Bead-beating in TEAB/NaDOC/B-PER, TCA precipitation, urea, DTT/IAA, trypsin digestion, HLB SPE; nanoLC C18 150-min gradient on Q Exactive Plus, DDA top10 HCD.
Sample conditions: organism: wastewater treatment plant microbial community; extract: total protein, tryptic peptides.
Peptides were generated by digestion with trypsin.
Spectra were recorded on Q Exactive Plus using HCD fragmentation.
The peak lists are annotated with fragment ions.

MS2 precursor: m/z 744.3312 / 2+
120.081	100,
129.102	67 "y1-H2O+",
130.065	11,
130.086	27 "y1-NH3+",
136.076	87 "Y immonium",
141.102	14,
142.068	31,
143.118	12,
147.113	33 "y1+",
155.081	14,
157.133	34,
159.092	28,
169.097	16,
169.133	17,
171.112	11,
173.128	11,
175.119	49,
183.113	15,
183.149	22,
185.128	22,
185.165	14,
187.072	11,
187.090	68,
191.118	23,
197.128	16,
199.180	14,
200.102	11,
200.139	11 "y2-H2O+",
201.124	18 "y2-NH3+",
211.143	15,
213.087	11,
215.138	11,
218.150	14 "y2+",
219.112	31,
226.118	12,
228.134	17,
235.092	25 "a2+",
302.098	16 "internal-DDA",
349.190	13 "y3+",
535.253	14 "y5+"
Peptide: MMDDALLYGEMAK
Confidence: fair